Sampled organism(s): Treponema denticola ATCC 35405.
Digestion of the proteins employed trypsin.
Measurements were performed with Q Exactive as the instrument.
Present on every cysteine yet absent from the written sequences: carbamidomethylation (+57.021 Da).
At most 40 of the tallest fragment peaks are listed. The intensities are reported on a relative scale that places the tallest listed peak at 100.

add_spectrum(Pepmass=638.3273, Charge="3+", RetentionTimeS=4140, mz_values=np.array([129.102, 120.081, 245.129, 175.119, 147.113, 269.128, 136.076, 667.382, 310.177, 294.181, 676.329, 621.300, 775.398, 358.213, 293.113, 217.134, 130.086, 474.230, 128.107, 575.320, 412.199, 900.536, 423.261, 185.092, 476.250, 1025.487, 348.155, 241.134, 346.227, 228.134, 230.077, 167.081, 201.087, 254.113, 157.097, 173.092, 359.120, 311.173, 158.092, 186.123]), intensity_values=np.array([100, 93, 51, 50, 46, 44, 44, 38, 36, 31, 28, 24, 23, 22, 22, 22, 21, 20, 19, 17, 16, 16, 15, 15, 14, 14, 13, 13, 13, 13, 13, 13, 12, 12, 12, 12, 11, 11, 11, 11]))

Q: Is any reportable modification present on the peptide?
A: No modification to report.

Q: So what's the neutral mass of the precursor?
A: It comes to 1911.960 Da, via (m/z − 1.00728) × 3.

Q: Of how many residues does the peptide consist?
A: 16 amino acid residues.

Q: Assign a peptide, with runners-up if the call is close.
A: AEKAEFVINDEPFIYK
Certainty: 0.99

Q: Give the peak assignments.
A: 147.113: y1 | 310.177: y2 | 423.261: y3 | 667.382: y5 | 1025.487: y8 | 201.087: b2 | 676.329: b6 | 775.398: b7 | 129.102: y1-H2O | 130.086: y1-NH3 | 311.173: b3-H2O | 173.092: a2 | 348.155: int(AEF) | 358.213: int(PFI) | 359.120: int(NDE) | 476.250: int(KAEF) | 120.081: imm F | 136.076: imm Y

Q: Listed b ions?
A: b2, b6 and b7.

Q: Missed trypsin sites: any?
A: It contains 1, located after K3.